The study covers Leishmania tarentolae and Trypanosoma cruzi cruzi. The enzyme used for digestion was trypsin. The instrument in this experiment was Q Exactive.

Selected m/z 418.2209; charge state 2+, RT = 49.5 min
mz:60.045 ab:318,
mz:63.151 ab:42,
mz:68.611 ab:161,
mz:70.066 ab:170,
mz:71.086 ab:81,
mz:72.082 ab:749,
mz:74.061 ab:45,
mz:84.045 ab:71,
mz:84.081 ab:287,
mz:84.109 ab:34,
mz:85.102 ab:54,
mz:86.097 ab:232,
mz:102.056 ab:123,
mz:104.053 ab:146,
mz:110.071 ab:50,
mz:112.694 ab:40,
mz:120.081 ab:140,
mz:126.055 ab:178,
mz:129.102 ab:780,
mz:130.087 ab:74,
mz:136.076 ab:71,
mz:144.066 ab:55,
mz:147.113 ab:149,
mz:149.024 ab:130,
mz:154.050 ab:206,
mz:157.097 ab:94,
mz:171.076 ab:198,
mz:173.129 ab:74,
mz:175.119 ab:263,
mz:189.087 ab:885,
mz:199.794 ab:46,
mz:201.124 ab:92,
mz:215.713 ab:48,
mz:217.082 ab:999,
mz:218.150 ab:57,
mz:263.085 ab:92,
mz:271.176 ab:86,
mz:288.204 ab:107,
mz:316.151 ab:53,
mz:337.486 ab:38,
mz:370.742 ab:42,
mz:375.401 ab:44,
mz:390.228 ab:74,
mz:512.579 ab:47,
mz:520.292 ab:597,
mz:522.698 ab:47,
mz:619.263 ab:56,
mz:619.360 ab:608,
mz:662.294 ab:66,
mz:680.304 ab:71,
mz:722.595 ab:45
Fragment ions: 60.045: a1 | 72.082: imm V | 74.061: imm T | 84.045: imm E-18 | 86.097: imm L/I | 102.056: imm E | 104.053: imm M | 173.129: VT-28 internal | 175.119: y1 | 189.087: a2 | 201.124: VT internal | 217.082: b2 | 271.176: y2-17 | 288.204: y2 | 316.151: b3 | 520.292: y4 | 619.360: y5
Peptide call: SEVTMIR (30%); SEVTMLR (30%)